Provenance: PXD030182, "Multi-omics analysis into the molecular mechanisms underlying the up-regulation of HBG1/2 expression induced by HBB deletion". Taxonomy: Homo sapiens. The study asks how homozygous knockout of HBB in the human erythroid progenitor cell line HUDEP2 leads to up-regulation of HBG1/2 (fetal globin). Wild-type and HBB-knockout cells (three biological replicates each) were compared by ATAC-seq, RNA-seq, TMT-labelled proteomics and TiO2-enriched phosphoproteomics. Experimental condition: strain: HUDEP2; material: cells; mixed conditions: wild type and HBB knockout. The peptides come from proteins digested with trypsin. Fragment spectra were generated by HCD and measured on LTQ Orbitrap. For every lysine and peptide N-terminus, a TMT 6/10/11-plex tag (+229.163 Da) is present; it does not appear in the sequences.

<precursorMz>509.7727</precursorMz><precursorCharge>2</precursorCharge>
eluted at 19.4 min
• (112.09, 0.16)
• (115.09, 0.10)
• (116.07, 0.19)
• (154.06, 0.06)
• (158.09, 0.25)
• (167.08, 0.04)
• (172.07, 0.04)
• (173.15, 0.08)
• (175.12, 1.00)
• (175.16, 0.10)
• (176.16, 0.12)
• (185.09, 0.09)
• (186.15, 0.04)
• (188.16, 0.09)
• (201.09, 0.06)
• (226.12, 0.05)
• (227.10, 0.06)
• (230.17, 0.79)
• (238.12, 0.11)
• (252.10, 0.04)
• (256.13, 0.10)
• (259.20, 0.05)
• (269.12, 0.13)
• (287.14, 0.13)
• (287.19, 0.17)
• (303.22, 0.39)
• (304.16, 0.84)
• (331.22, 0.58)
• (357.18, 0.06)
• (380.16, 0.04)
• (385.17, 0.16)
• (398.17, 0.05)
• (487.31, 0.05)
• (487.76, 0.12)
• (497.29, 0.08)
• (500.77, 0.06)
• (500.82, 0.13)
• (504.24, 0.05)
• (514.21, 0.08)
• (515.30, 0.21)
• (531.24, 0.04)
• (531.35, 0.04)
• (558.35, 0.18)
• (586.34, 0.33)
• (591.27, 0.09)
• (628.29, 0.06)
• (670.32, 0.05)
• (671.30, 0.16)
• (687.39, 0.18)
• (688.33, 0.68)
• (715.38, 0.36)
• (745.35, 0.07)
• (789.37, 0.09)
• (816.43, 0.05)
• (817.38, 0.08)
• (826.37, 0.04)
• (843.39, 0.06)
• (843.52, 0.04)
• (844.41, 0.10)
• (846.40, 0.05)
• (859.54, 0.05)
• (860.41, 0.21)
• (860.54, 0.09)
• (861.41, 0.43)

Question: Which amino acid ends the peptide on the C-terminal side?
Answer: Arginine, R.

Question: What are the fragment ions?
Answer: y1 +R at 175.12, y2 +E at 304.16, y4 +AE at 504.24, y5 +S at 591.27, y6 +P at 688.33, b1 +T at 331.22, b3 +PS at 515.30, b4 +A at 586.34, b5 +E at 715.38, y1-NH3 at 158.09, y2-NH3 at 287.14, y6-H2O at 670.32, y6-NH3 at 671.30, b3-H2O at 497.29, a1 at 303.22, a3 at 487.31, a4 at 558.35, a5 at 687.39, precursor-H2O^2+ at 500.77, internal PS-H2O at 167.08, internal PS at 185.09, internal AE at 201.09, internal PSA-H2O at 238.12, internal PSA at 256.13, internal PSAE at 385.17, internal PSAEE at 514.21, imm. R-NH3 at 112.09, intact tag at 230.17

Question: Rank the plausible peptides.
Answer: TPSAEER
Probability: 99%

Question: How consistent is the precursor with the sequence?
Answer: From the calculated m/z, 509.7720, an error of +1.4 ppm follows.